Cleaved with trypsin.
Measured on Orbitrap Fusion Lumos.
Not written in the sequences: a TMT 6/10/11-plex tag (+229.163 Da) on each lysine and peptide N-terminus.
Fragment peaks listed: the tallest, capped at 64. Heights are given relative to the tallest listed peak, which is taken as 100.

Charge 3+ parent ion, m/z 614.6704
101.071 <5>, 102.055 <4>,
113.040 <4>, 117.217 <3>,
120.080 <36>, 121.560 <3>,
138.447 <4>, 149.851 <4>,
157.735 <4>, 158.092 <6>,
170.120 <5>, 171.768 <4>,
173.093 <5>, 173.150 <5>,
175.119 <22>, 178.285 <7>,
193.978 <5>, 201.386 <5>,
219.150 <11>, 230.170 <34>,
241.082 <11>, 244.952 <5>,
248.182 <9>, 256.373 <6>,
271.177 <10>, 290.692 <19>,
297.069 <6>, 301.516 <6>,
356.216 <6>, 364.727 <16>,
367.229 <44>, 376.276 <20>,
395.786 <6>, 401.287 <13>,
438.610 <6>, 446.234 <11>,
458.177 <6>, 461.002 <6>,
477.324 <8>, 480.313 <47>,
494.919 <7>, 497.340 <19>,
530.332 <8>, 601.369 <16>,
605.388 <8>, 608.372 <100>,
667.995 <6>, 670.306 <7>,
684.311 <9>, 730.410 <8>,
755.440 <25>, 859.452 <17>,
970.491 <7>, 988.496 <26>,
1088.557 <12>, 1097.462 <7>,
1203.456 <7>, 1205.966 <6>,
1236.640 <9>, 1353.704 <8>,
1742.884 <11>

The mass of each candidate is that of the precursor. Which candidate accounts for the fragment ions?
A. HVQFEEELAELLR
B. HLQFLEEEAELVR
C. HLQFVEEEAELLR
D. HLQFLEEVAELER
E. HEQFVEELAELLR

C fits best. Matched b and y ions per candidate: 5 for A, 5 for B, 11 for C, 5 for D and 5 for E.

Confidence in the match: very high
Fragment ions: imm(Q) at 101.071 | imm(E) at 102.055 | imm(F) at 120.080 | y1-NH3 at 158.092 | y1 at 175.119 | cleaved tag at 230.170 | y2-NH3 at 271.177 | internal-ELL at 356.216 | b1 at 367.229 | y3 at 401.287 | b2 at 480.313 | y4 at 530.332 | y5 at 601.369 | b3 at 608.372 | y6 at 730.410 | b4 at 755.440 | y7 at 859.452 | y8-H2O at 970.491 | y8 at 988.496